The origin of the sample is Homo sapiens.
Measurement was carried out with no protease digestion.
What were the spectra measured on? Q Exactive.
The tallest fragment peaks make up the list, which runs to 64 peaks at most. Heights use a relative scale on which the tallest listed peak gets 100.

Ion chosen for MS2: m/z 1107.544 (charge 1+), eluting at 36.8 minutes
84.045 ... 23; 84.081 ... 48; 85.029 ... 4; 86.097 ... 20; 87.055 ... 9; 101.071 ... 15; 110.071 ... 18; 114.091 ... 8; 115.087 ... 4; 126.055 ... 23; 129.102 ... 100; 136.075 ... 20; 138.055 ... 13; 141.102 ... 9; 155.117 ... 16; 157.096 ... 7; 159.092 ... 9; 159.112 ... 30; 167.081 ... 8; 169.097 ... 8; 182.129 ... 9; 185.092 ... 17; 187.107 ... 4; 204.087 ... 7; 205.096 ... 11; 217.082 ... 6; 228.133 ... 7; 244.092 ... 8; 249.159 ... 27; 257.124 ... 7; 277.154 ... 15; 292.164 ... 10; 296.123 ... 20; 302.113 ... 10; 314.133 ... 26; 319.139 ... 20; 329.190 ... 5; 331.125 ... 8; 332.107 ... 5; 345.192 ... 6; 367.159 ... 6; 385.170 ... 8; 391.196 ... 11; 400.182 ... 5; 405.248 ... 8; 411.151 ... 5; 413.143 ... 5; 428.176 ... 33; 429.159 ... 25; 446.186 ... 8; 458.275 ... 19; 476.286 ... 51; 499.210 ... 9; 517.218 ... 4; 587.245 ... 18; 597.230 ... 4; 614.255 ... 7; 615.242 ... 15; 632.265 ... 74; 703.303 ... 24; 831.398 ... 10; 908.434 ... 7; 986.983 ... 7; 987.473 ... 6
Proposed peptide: IYKAPSENW
Probability: 0.99
Mods: none | Elemental formula: C52H74N12O15 | Theoretical neutral mass: 1106.5397 Da | Cleavages seen: 5 of 8 | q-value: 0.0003 | Protein: DNA (cytosine-5)-methyltransferase 1 (DNMT1, P26358) | Residues: 835-843 | Observed mass: 1106.537 Da | Order taken from the database: I1-Y2, P5-E7
Identified fragments:
84.045 ... 23 "imm. E-H2O"; 84.081 ... 48 "imm. K-NH3"; 85.029 ... 4 "?"; 86.097 ... 20 "imm. L/I"; 87.055 ... 9 "imm. N"; 101.071 ... 15 "?"; 110.071 ... 18 "?"; 114.091 ... 8 "?"; 115.087 ... 4 "?"; 126.055 ... 23 "?"; 129.102 ... 100 "?"; 136.075 ... 20 "imm. Y"; 138.055 ... 13 "?"; 141.102 ... 9 "?"; 155.117 ... 16 "?"; 157.096 ... 7 "?"; 159.092 ... 9 "imm. W"; 159.112 ... 30 "?"; 167.081 ... 8 "?"; 169.097 ... 8 "?"; 182.129 ... 9 "?"; 185.092 ... 17 "?"; 187.107 ... 4 "?"; 204.087 ... 7 "?"; 205.096 ... 11 "y1+"; 217.082 ... 6 "?"; 228.133 ... 7 "?"; 244.092 ... 8 "?"; 249.159 ... 27 "a2+"; 257.124 ... 7 "?"; 277.154 ... 15 "b2+"; 292.164 ... 10 "?"; 296.123 ... 20 "internal PSE-H2O"; 302.113 ... 10 "?"; 314.133 ... 26 "internal PSE"; 319.139 ... 20 "y2+"; 329.190 ... 5 "?"; 331.125 ... 8 "internal SEN"; 332.107 ... 5 "?"; 345.192 ... 6 "?"; 367.159 ... 6 "?"; 385.170 ... 8 "internal APSE"; 391.196 ... 11 "?"; 400.182 ... 5 "?"; 405.248 ... 8 "b3+"; 411.151 ... 5 "?"; 413.143 ... 5 "?"; 428.176 ... 33 "internal PSEN"; 429.159 ... 25 "?"; 446.186 ... 8 "?"; 458.275 ... 19 "b4-H2O+"; 476.286 ... 51 "b4+"; 499.210 ... 9 "?"; 517.218 ... 4 "?"; 587.245 ... 18 "?"; 597.230 ... 4 "?"; 614.255 ... 7 "y5-H2O+"; 615.242 ... 15 "y5-NH3+"; 632.265 ... 74 "y5+"; 703.303 ... 24 "y6+"; 831.398 ... 10 "y7+"; 908.434 ... 7 "?"; 986.983 ... 7 "?"; 987.473 ... 6 "?"